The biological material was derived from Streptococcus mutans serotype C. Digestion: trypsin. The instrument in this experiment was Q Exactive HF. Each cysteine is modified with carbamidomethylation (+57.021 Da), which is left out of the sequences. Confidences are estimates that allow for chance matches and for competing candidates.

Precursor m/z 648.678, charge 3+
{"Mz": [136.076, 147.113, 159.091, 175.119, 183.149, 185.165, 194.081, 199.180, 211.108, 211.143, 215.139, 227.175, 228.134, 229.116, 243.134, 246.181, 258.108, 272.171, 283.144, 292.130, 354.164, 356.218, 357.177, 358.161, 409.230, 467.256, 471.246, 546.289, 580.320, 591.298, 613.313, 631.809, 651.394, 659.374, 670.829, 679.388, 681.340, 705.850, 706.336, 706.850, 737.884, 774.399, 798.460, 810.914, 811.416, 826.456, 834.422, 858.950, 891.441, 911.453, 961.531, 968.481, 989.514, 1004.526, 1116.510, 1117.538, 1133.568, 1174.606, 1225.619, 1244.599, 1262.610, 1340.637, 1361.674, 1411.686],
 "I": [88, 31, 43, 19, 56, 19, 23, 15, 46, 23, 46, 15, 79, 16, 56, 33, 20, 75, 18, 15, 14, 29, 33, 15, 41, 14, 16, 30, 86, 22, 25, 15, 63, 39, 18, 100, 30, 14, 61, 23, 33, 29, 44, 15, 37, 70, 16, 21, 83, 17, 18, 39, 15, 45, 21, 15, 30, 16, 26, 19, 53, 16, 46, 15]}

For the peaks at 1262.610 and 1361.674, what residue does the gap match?
The gap is 99.064, which matches valine (V), residue mass 99.068.

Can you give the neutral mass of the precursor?
Subtract 1.00728 from the m/z and multiply the result by 3: 1943.012 Da.

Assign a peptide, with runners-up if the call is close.
VQEIIVEELGKDTDEVK
Confidence: 0.99

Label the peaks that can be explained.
{"y1": 147.113, "b2-NH3": 211.108, "b2": 228.134, "y2": 246.181, "EII internal": 356.218, "b3": 357.177, "VEE internal": 358.161, "IVEE internal": 471.246, "y5": 591.298, "y11²⁺": 631.809, "y12²⁺": 681.340, "y13²⁺": 737.884, "y7": 834.422, "y15²⁺": 858.950, "y8": 891.441, "y9": 1004.526, "y10": 1133.568, "y11-H2O": 1244.599, "y11": 1262.610, "y12": 1361.674}

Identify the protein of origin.
Acyl carrier protein (acp, Q8DSN3), residues 7 to 23.

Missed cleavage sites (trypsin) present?
No cut occurred after K11, so the count is 1.